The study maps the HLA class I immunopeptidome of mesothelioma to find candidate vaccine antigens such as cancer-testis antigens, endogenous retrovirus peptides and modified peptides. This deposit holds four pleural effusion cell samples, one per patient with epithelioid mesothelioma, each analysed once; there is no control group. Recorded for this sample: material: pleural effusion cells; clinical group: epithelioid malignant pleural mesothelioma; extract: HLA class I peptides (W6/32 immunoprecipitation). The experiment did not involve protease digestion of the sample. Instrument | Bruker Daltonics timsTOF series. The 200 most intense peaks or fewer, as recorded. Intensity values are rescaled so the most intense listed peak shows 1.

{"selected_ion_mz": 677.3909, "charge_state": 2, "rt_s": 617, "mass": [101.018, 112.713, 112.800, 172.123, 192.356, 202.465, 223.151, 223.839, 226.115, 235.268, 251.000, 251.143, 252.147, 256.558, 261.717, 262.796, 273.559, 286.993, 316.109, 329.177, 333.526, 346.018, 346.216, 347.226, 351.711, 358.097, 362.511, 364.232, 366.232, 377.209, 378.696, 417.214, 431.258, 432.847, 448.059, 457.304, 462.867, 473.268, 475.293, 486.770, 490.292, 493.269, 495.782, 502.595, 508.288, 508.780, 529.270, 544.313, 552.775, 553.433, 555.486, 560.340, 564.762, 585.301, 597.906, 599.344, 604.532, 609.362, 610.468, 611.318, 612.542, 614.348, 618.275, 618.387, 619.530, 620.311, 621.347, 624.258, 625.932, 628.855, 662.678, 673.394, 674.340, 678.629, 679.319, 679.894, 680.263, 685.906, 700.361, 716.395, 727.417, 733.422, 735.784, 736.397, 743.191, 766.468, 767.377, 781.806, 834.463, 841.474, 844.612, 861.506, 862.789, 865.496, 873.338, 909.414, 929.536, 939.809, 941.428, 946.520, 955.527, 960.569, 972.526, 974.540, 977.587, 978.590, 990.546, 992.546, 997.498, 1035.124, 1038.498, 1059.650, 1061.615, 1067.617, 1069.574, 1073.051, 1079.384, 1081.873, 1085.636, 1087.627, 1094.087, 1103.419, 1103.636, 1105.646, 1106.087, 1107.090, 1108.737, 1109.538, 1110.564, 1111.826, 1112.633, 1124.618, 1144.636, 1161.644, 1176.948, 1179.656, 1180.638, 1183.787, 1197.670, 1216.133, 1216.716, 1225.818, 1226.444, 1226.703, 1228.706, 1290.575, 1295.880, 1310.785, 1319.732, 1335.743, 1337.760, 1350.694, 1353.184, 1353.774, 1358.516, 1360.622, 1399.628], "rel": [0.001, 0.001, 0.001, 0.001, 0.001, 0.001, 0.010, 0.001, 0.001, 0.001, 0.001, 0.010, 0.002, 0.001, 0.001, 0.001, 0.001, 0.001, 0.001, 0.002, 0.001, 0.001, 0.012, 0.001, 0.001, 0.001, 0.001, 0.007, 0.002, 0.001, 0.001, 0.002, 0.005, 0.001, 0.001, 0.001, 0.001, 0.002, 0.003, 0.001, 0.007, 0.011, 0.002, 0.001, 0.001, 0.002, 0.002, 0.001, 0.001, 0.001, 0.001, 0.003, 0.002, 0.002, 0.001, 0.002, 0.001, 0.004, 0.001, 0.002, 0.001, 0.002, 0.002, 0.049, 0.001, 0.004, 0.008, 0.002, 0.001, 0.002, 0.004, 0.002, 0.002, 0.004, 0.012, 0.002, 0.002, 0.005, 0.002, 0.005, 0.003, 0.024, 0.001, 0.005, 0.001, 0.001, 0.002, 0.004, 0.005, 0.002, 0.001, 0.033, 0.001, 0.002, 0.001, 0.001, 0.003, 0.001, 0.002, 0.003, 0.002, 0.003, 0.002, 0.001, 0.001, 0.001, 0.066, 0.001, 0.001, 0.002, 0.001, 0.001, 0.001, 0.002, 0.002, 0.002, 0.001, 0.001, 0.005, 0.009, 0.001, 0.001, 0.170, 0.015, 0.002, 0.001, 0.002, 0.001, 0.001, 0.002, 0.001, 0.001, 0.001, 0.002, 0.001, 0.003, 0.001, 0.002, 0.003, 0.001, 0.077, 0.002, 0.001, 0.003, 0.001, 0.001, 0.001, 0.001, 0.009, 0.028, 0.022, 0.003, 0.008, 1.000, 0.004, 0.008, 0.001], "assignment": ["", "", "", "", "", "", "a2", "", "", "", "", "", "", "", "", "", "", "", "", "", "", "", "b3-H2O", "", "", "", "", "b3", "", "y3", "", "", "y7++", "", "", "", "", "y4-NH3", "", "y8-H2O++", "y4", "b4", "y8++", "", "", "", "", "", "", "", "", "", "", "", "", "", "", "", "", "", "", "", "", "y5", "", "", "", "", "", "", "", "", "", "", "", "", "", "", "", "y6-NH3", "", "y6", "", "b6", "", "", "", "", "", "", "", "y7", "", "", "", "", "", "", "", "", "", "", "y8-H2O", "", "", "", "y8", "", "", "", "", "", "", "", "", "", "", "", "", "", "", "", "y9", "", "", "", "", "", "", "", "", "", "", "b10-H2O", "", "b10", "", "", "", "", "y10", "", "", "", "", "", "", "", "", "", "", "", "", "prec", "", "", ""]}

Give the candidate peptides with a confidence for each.
HIIEKDKITTR (confidence 99%)